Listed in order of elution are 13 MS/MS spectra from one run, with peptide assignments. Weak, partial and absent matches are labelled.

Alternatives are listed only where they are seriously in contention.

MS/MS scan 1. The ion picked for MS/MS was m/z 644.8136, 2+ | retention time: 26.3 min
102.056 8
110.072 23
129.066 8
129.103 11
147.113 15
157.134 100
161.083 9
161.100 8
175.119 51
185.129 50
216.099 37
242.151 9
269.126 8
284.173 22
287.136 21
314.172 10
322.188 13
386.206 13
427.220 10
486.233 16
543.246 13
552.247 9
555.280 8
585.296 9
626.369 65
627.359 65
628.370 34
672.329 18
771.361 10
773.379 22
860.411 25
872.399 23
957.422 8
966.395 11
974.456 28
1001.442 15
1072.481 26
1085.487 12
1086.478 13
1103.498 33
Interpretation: AIENSTSVSDHK with an M+1 precursor - 0.99
Calculated monoisotopic mass: 1286.6103 Da; Precursor neutral mass: 1287.613 Da (M+1 peak)
Marked peaks:
102.056: immonium E
110.072: immonium H
129.103: y1-18
147.113: y1
157.134: a2
185.129: b2
284.173: y2
314.172: b3
486.233: y4
543.246: y10-18^2
552.247: y10^2
585.296: y5
672.329: y6
773.379: y7
860.411: y8
872.399: b9-17
957.422: y9-17
974.456: y9
1085.487: y10-18
1086.478: y10-17
1103.498: y10

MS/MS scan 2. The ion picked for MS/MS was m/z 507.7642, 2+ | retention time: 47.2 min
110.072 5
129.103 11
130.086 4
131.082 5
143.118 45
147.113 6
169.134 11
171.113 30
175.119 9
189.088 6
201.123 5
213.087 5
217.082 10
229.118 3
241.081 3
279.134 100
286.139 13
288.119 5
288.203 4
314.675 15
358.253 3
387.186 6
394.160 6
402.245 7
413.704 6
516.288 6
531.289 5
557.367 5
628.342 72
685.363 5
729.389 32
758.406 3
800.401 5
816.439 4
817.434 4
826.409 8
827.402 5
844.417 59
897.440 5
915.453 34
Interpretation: VADTPENLR - 0.99
Calculated monoisotopic mass: 1013.5142 Da; Mass error: -0.3 ppm; Precursor neutral mass: 1013.514 Da; Peptide ends: one end was not made by the enzyme
Marked peaks:
143.118: a2
171.113: b2
175.119: y1
189.088: int DT-28
217.082: int DT
286.139: b3
288.119: int ADT
288.203: y2
314.675: y5^2
387.186: b4
402.245: y3
413.704: y7-18^2
531.289: y4
628.342: y5
729.389: y6
826.409: y7-18
844.417: y7
897.440: y8-18
915.453: y8

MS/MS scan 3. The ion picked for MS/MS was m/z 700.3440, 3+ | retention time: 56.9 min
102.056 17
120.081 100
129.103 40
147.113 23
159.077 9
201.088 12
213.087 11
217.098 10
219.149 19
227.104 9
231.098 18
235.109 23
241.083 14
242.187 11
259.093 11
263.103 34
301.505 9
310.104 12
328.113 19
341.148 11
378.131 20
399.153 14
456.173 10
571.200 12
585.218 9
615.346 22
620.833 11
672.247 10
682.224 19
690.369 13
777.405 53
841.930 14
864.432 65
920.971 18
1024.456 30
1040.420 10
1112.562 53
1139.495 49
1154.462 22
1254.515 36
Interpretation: EESAEAELKPEAAEPK[+57.0215]ADK - 0.35
Precursor neutral mass: 2098.010 Da
Marked peaks:
102.056: a1
129.103: y1-18
147.113: y1
231.098: a2
241.083: b2-18
259.093: b2
328.113: b3-18
399.153: b4-18
615.346: y5
620.833: y11^2
841.930: y15^2
920.971: y17^2
1112.562: y10

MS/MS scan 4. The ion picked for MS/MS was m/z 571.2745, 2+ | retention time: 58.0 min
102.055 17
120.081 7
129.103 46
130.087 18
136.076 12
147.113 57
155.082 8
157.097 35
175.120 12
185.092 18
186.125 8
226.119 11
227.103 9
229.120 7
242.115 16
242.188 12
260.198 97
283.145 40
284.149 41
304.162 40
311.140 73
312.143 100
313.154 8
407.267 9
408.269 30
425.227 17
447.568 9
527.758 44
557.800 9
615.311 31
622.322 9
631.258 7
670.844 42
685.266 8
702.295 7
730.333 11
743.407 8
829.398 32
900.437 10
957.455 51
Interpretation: SPGAVN[-17.0265]DEELK - 0.70
Precursor neutral mass: 1140.534 Da
Marked peaks:
102.055: immonium E
129.103: y1-18
130.087: y1-17
147.113: y1
157.097: a2
185.092: b2
226.119: int PGA
242.115: b3
242.188: y2-18
260.198: y2
313.154: b4
527.758: y10^2
730.333: y6
829.398: y7
900.437: y8
957.455: y9

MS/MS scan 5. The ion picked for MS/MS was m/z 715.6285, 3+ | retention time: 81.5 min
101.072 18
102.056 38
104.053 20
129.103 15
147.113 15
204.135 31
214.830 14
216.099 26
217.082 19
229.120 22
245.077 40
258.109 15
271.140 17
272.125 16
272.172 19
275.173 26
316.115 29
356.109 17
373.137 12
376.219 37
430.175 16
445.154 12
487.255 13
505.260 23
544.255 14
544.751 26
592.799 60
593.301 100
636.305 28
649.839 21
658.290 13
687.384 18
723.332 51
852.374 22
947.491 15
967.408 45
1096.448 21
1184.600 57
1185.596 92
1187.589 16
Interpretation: GGTMTDLDEQEDESMETAGK with an M+1 precursor - 0.99
Calculated monoisotopic mass: 2142.8569 Da; Precursor neutral mass: 2143.864 Da (M+1 peak)
Marked peaks:
101.072: immonium Q
102.056: immonium E
104.053: immonium M
129.103: y1-18
147.113: y1
204.135: y2
216.099: b3
275.173: y3
373.137: int DEQ
376.219: y4
430.175: b5-18
487.255: y5-18
505.260: y5
636.305: y6
658.290: b7-18
723.332: y7
852.374: y8
967.408: y9
1096.448: y10

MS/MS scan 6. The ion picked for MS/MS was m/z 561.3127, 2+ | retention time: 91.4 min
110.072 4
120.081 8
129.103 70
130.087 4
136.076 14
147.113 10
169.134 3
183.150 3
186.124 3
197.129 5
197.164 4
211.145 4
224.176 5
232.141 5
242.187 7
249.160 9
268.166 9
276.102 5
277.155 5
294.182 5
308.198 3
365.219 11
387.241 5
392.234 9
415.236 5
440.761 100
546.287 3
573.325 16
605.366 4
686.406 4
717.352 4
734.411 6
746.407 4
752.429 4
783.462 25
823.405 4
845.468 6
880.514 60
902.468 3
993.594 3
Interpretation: IYVSLN[+0.9840]GVQK - 0.60; else IYVSLNGVQ[+0.9840]K - 0.10
The site of the modification is ambiguous.
Precursor neutral mass: 1120.611 Da
Marked peaks (first sequence):
129.103: y1-18
130.087: y1-17
136.076: immonium Y
147.113: y1
249.160: a2
277.155: b2
546.287: y5
746.407: y7
845.468: y8

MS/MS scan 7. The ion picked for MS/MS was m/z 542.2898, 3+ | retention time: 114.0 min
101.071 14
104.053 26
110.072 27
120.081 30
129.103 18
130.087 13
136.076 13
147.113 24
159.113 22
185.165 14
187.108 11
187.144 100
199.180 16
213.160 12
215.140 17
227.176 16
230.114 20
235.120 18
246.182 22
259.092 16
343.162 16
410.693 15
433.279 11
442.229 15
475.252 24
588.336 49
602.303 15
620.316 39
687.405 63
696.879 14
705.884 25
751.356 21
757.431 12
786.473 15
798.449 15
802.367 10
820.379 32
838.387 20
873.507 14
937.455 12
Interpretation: HPLTGGGMSVVLNDVK with an M+1 precursor - 0.99
Calculated monoisotopic mass: 1622.8450 Da; Precursor neutral mass: 1623.848 Da (M+1 peak)
Marked peaks:
104.053: immonium M
110.072: immonium H
129.103: y1-18
130.087: y1-17
147.113: y1
159.113: int SV-28
185.165: int VL-28
187.108: int SV
187.144: int LT-28
213.160: int VL
215.140: int LT
235.120: b2
246.182: y2
343.162: int LND
410.693: b9-18^2
442.229: int VLND
475.252: y4
588.336: y5
602.303: b7-18
620.316: b7
687.405: y6
751.356: b8
786.473: y7
820.379: b9-18
838.387: b9
873.507: y8
937.455: b10

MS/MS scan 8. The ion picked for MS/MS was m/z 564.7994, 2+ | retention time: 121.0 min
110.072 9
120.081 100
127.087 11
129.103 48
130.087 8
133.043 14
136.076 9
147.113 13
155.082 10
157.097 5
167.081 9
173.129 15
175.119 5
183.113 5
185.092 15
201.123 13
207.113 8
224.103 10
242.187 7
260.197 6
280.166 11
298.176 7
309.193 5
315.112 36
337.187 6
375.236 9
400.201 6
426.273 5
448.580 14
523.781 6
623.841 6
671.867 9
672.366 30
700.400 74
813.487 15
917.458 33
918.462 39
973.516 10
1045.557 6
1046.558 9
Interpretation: GPC[+57.0215]LPLDLSR with an M+1 precursor - 0.60; else GPC[+57.0215]LVPASQAK with an M+1 precursor - 0.40
More than one peptide fits the precursor and some of the fragments.
Precursor neutral mass: 1127.584 Da (M+1 peak)
Marked peaks (first sequence):
127.087: a2
133.043: immonium C(cam)
155.082: b2
175.119: y1
315.112: b3
375.236: y3
700.400: y6
813.487: y7
973.516: y8

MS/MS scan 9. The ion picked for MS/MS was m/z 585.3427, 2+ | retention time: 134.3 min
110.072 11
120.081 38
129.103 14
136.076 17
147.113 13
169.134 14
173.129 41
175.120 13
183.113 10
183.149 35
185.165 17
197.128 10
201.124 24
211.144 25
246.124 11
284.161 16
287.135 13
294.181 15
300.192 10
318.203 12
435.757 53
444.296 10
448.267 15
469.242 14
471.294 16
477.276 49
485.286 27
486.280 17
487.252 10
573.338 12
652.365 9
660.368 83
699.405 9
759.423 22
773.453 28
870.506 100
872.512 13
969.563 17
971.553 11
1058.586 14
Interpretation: SIPLVTSSLPR - 0.25; else TPVKFW[+3.9949]FLK - 0.20
More than one peptide fits the precursor and some of the fragments.
Precursor neutral mass: 1168.671 Da
Marked peaks (first sequence):
173.129: a2
175.120: y1
183.113: b2-18
201.124: b2
485.286: y9^2
660.368: y6
759.423: y7
872.512: y8
969.563: y9

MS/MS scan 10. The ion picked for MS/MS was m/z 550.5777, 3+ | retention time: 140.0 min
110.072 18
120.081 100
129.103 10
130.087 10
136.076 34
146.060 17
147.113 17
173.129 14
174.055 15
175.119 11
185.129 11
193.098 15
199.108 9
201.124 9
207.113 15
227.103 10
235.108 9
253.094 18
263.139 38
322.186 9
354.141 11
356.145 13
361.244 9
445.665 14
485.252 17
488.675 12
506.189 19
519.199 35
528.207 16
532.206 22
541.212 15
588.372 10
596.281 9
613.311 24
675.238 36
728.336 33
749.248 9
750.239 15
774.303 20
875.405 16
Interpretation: DHGYSDVFDQYFR with an M+1 precursor - 0.90
Calculated monoisotopic mass: 1647.6954 Da; Precursor neutral mass: 1648.711 Da (M+1 peak)
Marked peaks:
110.072: immonium H
120.081: immonium F
136.076: immonium Y
175.119: y1
253.094: b2
322.186: y2
485.252: y3
596.281: y4-17
613.311: y4
675.238: b6
728.336: y5
774.303: b7
875.405: y6

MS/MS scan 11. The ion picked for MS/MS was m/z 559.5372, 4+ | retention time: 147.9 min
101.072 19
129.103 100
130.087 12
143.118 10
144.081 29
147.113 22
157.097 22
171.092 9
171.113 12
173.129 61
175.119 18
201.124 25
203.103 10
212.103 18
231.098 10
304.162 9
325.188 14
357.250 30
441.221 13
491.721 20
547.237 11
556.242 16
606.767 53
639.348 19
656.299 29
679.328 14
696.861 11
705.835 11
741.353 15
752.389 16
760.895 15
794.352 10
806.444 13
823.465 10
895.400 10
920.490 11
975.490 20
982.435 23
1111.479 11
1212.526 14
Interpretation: SLNPNLLAVVTESTDTHHER with an M+2 precursor - 0.99
Calculated monoisotopic mass: 2232.1135 Da; Precursor neutral mass: 2234.120 Da (M+2 peak)
Marked peaks:
143.118: int AV-28
171.113: int AV
173.129: a2
175.119: y1
201.124: b2
203.103: int TE-28
212.103: int NP
231.098: int TE
304.162: y2
325.188: int LNP
441.221: y3
491.721: y8^2
547.237: y9-18^2
556.242: y9^2
606.767: y10^2
639.348: b6
656.299: y11^2
679.328: y5
705.835: y12^2
741.353: y13^2
794.352: y6
806.444: b8-17
823.465: b8
895.400: y7
982.435: y8
1111.479: y9
1212.526: y10

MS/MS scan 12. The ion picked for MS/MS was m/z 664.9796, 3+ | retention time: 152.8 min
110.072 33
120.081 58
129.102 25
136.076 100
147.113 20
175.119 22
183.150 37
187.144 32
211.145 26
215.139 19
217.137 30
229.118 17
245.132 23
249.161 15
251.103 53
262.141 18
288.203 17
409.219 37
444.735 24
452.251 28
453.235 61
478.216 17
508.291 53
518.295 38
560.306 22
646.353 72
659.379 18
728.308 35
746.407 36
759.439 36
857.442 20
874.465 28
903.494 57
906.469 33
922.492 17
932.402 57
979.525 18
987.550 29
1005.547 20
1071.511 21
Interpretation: MLYLESPAGVGFSYSEDK - 0.90
Calculated monoisotopic mass: 1991.9186 Da; Mass error: -0.8 ppm; Precursor neutral mass: 1991.917 Da; Peptide ends: one end was not made by the enzyme
Marked peaks:
120.081: immonium F
129.102: y1-18
136.076: immonium Y
147.113: y1
217.137: a2
245.132: b2
262.141: y2
478.216: y4
728.308: y6
932.402: y8

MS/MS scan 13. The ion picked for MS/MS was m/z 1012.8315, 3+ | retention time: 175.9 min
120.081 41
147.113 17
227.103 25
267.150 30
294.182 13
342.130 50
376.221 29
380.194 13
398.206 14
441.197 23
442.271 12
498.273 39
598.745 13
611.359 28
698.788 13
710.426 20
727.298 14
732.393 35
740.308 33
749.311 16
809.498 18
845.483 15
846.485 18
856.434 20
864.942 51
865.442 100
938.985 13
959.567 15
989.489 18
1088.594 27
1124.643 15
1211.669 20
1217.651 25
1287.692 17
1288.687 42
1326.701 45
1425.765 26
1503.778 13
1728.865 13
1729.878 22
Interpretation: LSQLVSMELMEEVIN[+0.9840]ETVQEASANELK with an M+1 precursor - 0.55
Precursor neutral mass: 3035.473 Da (M+1 peak)
Marked peaks:
147.113: y1
442.271: b4
732.393: y7
989.489: y9

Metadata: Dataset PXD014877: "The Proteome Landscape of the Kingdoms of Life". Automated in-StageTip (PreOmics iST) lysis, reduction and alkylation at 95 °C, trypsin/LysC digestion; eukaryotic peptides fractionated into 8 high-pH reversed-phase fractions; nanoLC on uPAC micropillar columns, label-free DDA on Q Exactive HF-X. Experimental condition: organism: Gallus gallus; fraction: high-pH fraction 7. Proteolytic enzyme: trypsin. MS/MS fragmentation: HCD.